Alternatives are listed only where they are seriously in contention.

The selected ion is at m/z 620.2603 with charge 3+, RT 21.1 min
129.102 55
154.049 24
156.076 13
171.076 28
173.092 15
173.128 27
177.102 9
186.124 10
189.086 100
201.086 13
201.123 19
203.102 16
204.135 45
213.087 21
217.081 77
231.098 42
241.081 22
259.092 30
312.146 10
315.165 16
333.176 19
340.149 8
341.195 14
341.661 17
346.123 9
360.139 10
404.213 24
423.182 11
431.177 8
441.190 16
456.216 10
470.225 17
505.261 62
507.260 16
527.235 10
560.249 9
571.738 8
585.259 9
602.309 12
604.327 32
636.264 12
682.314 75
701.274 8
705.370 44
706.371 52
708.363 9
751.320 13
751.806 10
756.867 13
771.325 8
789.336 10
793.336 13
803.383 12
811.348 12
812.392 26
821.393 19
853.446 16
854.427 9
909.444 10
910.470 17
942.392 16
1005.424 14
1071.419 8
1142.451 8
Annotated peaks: y1 +H at 156.076; y3 +KG at 341.195; y4 +D at 456.216; y5 +E at 585.259; y6 +P at 682.314; y6++ at 341.661; y7 +E at 811.348; y8 +M at 942.392; y9 +E at 1071.419; y10 +A at 1142.451; y10++ at 571.738; y11++ +E at 636.264; y13++ +TE at 751.320; b2 +EE at 259.092; y7-H2O at 793.336; b2-H2O at 241.081; b3-H2O at 340.149; b4-H2O at 441.190; a2 at 231.098; internal TEE at 360.139; internal TEEA at 431.177; internal PEDK at 470.225; internal PEDKG at 527.235
Proposed peptide: EEVTEEAEMEPEDKGH (prob. 99%)
Elemental formula: C75H115N19O34S | Calculated monoisotopic mass: 1857.7575 Da | Mass error: +0.9 ppm | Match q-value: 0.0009 | Species: Homo sapiens | Observed mass: 1857.759 Da
Probably co-isolated: SEETKENEGFTVTAEGK [z=3] - y2 at 204.135; b2 at 217.081; y3 at 333.176; b3 at 346.123; y4 at 404.213; y5 at 505.261; y6 at 604.327; y7 at 705.370

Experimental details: The sample was obtained from Homo sapiens. Sample conditions: material: blood serum; clinical group: healthy; extract: endogenous peptides (below 10 kDa ultrafiltrate, C18 desalted). Which protease was used? None; the peptides were measured undigested. Instrument for these spectra: Q Exactive HF.